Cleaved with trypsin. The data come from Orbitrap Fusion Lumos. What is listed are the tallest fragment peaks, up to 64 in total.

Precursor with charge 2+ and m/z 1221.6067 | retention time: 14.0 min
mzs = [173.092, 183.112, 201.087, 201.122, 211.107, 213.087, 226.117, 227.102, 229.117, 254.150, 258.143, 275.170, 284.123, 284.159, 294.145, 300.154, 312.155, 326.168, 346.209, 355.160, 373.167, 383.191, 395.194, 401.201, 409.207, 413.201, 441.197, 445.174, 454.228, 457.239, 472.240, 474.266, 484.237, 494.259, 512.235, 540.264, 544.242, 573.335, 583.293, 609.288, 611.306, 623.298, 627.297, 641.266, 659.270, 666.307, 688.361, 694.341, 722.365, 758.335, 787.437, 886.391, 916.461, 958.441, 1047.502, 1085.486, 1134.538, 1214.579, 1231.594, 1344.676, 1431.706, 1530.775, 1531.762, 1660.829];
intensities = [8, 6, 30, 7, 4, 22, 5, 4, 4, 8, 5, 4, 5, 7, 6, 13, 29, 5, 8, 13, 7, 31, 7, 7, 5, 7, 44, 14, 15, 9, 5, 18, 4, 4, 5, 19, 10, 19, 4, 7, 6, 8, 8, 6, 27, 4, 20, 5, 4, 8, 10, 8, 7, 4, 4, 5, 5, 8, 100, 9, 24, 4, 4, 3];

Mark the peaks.
275.170 y2 +QK, 346.209 y3 +A, 474.266 y4 +Q, 573.335 y5 +V, 688.361 y6 +D, 787.437 y7 +V, 916.461 y8 +E, 1047.502 y9 +M, 1134.538 y10 +S, 1231.594 y11 +P, 1344.676 y12 +L, 1431.706 y13 +S, 1530.775 y14 +V, 201.087 b2 +AE, 300.154 b3 +V, 401.201 b4 +T, 472.240 b5 +A, 258.143 y2-NH3, 457.239 y4-NH3, 1214.579 y11-NH3, 383.191 b4-H2O, 454.228 b5-H2O, 666.307 b7-H2O, 173.092 a2, 183.112 VT-H2O internal, 201.122 VT internal, 211.107 EV-H2O internal, 213.087 PD internal, 229.117 EV internal, 284.123 APD internal, 312.155 PDV internal, 441.197 PDVE internal, 445.174 PSME internal, 540.264 PDVEV internal, 544.242 PSMEV internal, 627.297 PDVEVS internal, 659.270 PSMEVD internal

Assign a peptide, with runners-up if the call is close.
AEVTAPDVEVSLPSMEVDVQAQK (prob. 0.99)